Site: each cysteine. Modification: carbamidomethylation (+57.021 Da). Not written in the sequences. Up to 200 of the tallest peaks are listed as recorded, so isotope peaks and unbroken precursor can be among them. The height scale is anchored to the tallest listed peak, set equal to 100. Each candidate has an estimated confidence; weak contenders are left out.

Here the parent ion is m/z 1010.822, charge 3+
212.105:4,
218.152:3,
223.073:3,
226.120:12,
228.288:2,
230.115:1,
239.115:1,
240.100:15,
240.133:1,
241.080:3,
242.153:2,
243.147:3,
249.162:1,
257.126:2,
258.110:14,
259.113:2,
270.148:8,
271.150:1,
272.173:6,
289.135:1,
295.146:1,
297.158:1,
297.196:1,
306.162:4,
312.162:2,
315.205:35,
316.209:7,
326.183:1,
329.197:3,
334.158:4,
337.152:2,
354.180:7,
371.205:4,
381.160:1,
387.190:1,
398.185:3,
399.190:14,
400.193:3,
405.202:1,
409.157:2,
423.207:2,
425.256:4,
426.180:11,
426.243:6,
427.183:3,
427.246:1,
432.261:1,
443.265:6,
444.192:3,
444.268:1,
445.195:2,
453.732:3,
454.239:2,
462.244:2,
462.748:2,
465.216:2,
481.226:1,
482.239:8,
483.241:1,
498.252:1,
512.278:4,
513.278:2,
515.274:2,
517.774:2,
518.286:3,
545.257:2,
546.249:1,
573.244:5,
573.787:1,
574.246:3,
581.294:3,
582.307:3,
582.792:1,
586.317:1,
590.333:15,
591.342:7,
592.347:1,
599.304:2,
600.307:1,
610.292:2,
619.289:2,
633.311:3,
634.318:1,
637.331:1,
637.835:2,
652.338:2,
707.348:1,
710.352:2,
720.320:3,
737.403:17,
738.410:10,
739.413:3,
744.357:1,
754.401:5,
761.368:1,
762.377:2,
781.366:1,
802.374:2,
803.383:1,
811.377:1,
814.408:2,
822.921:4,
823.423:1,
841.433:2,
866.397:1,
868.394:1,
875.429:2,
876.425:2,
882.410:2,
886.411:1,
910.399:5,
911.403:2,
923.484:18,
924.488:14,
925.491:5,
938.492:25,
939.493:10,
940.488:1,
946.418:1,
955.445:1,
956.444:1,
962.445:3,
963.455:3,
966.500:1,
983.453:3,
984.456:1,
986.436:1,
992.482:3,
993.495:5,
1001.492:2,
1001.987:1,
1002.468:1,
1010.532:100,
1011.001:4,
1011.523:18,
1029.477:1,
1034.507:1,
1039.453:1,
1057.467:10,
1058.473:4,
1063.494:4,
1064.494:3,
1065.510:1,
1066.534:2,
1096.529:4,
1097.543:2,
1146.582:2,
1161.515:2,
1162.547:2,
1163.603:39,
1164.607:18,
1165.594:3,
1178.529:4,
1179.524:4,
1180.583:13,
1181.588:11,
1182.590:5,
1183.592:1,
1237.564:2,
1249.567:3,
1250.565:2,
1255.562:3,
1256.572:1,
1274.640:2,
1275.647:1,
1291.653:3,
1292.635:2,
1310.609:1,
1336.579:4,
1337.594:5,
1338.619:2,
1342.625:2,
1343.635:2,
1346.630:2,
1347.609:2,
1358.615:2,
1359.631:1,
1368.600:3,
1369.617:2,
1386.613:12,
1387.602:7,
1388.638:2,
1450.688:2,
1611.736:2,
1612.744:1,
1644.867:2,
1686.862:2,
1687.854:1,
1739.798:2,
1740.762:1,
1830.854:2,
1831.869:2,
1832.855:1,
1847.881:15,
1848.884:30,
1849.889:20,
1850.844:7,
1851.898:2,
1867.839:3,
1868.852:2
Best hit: APDTASTHEFPTMPGAQQPQPSPAAWGPR
Match probability: 90%
Modifications: none; Formula: C133H196N38O42S; Share of listed intensity explained: 27%; Bond coverage: 16 of 28; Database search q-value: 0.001; Source protein: K Homology domain-containing protein (A0A8R2QUL6); Residues: 1217-1245; Species: Bombyx mori; Neutral mass: 3029.444 Da; Residues whose order the peaks leave open: A1-H8, P11-T12, P14-A16, P23-A24, P28-R29
Matched peaks: y_2 = 272.173, y_3 = 329.197, y_4 = 515.274, y_5 = 586.317, y_7 = 754.401, y_8 = 841.433, y_9 = 938.492, y_10 = 1066.534, y_11 = 1163.603, y_11 2+ = 582.307, y_12 = 1291.653, y_13 2+ = 710.352, y_16 = 1644.867, y_16 2+ = 822.921, b_8 = 781.366, b_9 = 910.399, b_10 = 1057.467, b_12 = 1255.562, b_13 = 1386.613, b_16 = 1611.736, b_17 = 1739.798, b_18 = 1867.839, y_3-NH3 = 312.162, y_4-NH3 = 498.252, y_11-NH3 = 1146.582, y_11-NH3 2+ = 573.787, y_12-NH3 = 1274.640, y_12-H2O 2+ = 637.331, y_16-NH3 2+ = 814.408, b_10-H2O = 1039.453, b_12-H2O = 1237.564, b_12-H2O 2+ = 619.289, b_13-H2O = 1368.600, b_18-NH3 = 1850.844, b_23-H2O 2+ = 1178.529, b_25-H2O 2+ = 1249.567, b_26-H2O 2+ = 1342.625, a_13 = 1358.615, PGA internal = 226.120, GAQ internal = 257.126, QQP internal = 354.180, QQPQ internal = 482.239, PAAWG internal = 483.241, y_12-H2O 2+ isotope = 637.835, y_16 2+ isotope = 823.423, b_9 isotope = 911.403, y_9 isotope = 939.493, b_10 isotope = 1058.473, y_11 isotope = 1164.607, b_12 isotope = 1256.572, y_12-NH3 isotope = 1275.647, b_16 isotope = 1612.744, b_18 isotope = 1868.852

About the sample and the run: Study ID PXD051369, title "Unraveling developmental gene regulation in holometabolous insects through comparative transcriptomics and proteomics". In terms of species, the sample is from Bombyx mori. Recorded for this sample: material: whole animal; time: egg, freshly laid (white); stage: egg. Cleavage enzyme: trypsin. Mass spectrometer: Orbitrap Exploris 480. Fragmentation method: HCD.